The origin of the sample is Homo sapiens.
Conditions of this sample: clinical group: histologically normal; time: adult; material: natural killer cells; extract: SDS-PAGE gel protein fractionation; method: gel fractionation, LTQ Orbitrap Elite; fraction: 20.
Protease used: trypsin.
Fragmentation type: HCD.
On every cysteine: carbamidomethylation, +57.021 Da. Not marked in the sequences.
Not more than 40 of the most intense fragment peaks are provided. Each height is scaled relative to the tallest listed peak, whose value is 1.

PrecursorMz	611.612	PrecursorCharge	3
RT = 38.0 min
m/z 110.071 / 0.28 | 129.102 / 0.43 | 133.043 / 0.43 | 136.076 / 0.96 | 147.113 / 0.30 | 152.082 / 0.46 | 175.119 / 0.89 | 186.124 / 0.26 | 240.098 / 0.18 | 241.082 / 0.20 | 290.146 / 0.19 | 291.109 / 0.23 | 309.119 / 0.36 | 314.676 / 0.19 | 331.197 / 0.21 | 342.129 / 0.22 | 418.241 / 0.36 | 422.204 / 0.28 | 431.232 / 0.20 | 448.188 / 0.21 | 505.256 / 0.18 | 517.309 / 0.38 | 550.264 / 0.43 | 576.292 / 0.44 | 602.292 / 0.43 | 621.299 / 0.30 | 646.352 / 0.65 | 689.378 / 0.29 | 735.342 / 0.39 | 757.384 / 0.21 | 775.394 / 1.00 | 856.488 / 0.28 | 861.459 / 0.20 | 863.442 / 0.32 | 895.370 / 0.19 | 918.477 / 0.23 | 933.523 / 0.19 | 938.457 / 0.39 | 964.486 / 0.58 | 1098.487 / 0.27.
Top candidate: [+42.0106]-HELQANCYEEVKDR
Assignment confidence: firm
Modifications: acetylation on the N-terminus | Intensity explained: 64% | Protein's organism: Homo sapiens
Annotated peaks:
ion	m/z
y1	175.119
y2	290.146
y3	418.241
y4	517.309
y5	646.352
y6	775.394
y7	938.457
y8	1098.487
b2	309.119
b3	422.204
b4	550.264
b5	621.299
b6	735.342
b7	895.370
b7²⁺	448.188
y5-H2O²⁺	314.676
y6-H2O	757.384
b2-H2O	291.109
a1	152.082
immonium H	110.071
immonium C(cam)	133.043
immonium Y	136.076